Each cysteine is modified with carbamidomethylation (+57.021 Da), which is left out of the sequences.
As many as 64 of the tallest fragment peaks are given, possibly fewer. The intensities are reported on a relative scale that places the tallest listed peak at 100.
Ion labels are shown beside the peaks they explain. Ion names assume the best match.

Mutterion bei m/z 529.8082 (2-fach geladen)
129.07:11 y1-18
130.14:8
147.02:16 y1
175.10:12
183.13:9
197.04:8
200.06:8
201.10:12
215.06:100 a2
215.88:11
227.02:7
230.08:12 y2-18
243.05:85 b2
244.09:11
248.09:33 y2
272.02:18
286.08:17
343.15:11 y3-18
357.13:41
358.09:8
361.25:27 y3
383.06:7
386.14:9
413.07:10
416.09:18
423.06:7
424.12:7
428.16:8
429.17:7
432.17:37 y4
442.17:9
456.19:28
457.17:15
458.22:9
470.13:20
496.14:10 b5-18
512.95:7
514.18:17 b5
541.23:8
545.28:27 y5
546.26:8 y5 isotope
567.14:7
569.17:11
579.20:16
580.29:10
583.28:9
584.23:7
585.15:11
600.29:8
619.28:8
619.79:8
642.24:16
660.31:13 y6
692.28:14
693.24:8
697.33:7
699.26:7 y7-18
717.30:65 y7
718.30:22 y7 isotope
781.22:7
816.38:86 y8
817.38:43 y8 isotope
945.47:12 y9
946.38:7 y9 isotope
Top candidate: LEVGDIAITK, probability 99%
Mods: none | Molecular formula: C47H83N11O16 | Monoisotopic mass: 1057.6019 Da | Precursor error: -0.1 ppm | Cleavages seen: 9 of 9 | From protein: RNA-binding S4 (Tery_4198, Q10X22) | Residues whose order the peaks leave open: none

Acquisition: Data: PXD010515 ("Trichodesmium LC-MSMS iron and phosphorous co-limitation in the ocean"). The origin of the sample is Trichodesmium erythraeum IMS101. Sample conditions: strain: IMS101. The proteins underwent trypsin digestion. The instrument in this experiment was Orbitrap Fusion. Fragment m/z values are accurate only to about 0.5.